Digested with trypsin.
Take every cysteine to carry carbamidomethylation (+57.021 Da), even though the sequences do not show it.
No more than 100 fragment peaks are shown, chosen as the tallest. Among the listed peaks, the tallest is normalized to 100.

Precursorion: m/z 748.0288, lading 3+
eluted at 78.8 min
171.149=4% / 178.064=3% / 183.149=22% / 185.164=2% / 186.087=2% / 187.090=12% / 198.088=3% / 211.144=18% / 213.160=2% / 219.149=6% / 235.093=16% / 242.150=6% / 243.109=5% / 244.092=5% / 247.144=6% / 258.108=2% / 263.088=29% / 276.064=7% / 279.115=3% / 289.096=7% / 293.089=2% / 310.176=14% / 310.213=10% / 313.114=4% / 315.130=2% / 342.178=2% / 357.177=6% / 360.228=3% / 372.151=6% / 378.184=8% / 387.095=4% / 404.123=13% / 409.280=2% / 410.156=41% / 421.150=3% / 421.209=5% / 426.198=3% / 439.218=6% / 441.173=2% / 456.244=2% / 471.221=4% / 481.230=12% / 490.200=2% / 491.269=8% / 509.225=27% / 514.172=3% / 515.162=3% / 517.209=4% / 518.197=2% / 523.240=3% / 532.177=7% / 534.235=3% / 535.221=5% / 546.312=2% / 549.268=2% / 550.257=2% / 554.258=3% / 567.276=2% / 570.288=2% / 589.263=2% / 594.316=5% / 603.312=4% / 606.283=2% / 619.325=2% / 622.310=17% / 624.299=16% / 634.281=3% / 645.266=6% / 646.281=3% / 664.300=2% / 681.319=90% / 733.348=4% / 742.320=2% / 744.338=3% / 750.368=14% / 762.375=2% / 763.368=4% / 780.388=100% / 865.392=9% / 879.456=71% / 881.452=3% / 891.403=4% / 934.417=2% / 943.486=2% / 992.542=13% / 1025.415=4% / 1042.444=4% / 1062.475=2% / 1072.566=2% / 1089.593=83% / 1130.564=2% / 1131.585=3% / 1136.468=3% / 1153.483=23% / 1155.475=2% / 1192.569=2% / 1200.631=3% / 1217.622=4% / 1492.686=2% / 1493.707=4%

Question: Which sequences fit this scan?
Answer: MMFVLQDCQPLVVGGQEYK
Reliability: 0.99
Competing matches: none found

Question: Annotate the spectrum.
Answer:
- 310.176: y2
- 439.218: y3
- 567.276: y4
- 624.299: y5
- 681.319: y6
- 780.388: y7
- 879.456: y8
- 992.542: y9
- 1089.593: y10
- 263.088: b2
- 410.156: b3
- 509.225: b4
- 622.310: b5
- 750.368: b6
- 865.392: b7
- 1025.415: b8
- 1153.483: b9
- 421.209: y3-18
- 549.268: y4-18
- 606.283: y5-18
- 664.300: y6-17
- 762.375: y7-18
- 763.368: y7-17
- 1072.566: y10-17
- 1200.631: y11-17
- 733.348: b6-17
- 235.093: a2
- 481.230: a4
- 594.316: a5
- 183.149: int. PL-28
- 185.164: int. VL-28
- 186.087: int. GQ
- 211.144: int. PL
- 213.160: int. VL
- 219.149: int. FV-28
- 242.150: int. LQ
- 243.109: int. GGQ
- 244.092: int. QD
- 247.144: int. FV
- 258.108: int. QE
- 276.064: int. DC
- 279.115: int. MF
- 289.096: int. CQ
- 310.213: int. PLV
- 315.130: int. GQE
- 342.178: int. VGGQ
- 357.177: int. LQD
- 360.228: int. FVL
- 372.151: int. GGQE
- 378.184: int. MFV
- 404.123: int. QDC
- 409.280: int. PLVV
- 456.244: int. VLQD
- 491.269: int. MFVL
- 517.209: int. LQDC

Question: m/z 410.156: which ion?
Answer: m/z 410.156 is identified as b3, representing the first 3 residues (MMF), charge 1+.

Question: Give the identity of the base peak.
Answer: m/z 780.388 is due to y7, that is, the last 7 residues (VGGQEYK), charge 1+.

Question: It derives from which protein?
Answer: Cupin type-2 domain-containing protein (SMACR_03348, A0A8S8ZK08), residues 160 to 178.

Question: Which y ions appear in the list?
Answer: y2, y3, y4, y5, y6, y7, y8, y9 and y10.